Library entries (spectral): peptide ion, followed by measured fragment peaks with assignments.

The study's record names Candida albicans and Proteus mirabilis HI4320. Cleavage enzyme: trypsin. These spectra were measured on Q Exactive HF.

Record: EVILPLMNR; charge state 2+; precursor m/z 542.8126
120.081:17, 127.087:3, 129.103:6, 130.087:4, 136.076:26
136.087:3, 147.112:6, 156.102:6, 158.093:4 y(1)-17, 171.149:2
175.090:2, 175.119:17 y(1), 183.113:19, 183.150:13 LP-28 internal, 185.165:9 VI-28 internal
199.180:8 IL-28 internal, 200.139:2, 201.124:64 a(2), 203.085:4, 207.113:8
209.103:2, 211.109:9 b(2)-18, 211.144:17 LP internal, 213.159:3 VI internal, 218.150:10
227.176:2 IL internal, 229.118:50 b(2), 235.108:9, 246.091:2 MN internal, 253.092:6
272.135:7 y(2)-17, 285.133:2, 289.163:4 y(2), 296.198:5, 315.674:4 y(5)^2
322.187:3, 324.131:5, 324.191:6 b(3)-18, 324.229:3 ILP internal, 334.175:4
342.202:9 b(3), 349.192:3, 386.149:3, 403.177:7 y(3)-17, 405.214:2
420.201:12 y(3), 421.217:2, 437.215:9, 456.227:3 PLMN internal, 506.234:3
516.259:2 y(4)-17, 519.297:3, 524.245:2, 533.285:13 y(4), 577.298:3
596.290:4, 612.331:3, 613.315:12 y(5)-17, 630.340:100 y(5), 708.359:2
726.403:2 y(6)-17, 743.426:21 y(6), 799.511:2, 856.509:18 y(7)
Est. probability: 0.99